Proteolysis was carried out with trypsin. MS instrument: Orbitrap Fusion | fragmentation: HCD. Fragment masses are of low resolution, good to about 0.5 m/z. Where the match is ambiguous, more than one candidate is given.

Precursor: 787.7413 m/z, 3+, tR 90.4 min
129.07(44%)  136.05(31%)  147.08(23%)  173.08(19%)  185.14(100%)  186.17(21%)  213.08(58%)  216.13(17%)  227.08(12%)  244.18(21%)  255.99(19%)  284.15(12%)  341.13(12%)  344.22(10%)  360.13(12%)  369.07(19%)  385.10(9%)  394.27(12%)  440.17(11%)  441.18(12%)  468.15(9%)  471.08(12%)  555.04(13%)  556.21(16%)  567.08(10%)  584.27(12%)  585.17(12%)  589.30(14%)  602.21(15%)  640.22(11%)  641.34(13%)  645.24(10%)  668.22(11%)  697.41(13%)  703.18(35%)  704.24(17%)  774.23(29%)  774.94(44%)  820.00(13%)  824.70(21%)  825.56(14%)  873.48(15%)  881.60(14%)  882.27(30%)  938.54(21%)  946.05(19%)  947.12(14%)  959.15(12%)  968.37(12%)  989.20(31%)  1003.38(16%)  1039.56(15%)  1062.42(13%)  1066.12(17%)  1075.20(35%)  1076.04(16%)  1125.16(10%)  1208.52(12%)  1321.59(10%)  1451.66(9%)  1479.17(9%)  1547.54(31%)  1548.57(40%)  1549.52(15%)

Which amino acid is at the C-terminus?
Lysine, symbol K.

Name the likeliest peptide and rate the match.
IVATTLNTPELFDEWRDNVK [99%]

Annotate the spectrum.
147.08 y1
360.13 y3
1208.52 y9
1321.59 y10
441.18 y10+++
1547.54 y12
774.23 y12++
824.70 y13++
882.27 y14++
938.54 y15++
989.20 y16++
1039.56 y17++
1075.20 y18++
213.08 b2
284.15 b3
385.10 b4
129.07 y1-H2O
1066.12 y18-H2O++
468.15 b5-H2O
185.14 a2
255.99 a3

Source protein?
Aspartate aminotransferase (got1.S, Q7ZTK9), residues 304 to 323; number of other genes with the same peptide: 2.

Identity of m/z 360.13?
That's y3 at m/z 360.13, in other words the last 3 residues (NVK), charge 1+.